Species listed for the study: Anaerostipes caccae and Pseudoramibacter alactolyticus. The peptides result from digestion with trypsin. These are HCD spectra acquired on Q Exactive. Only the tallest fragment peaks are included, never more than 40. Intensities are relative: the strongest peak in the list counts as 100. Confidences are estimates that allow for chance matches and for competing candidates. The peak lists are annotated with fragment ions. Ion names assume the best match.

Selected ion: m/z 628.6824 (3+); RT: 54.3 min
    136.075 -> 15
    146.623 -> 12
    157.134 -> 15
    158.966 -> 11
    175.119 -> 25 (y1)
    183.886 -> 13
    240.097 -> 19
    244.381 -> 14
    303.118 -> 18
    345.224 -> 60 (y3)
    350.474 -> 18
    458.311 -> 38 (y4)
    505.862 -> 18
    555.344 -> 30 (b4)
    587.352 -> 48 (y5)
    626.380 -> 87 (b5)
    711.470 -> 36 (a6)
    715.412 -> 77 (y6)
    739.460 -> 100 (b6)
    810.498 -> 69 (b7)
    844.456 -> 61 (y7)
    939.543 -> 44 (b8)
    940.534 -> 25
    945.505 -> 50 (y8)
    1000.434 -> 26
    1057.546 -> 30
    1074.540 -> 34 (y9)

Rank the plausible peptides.
RLWVALAETEQELGLR - very high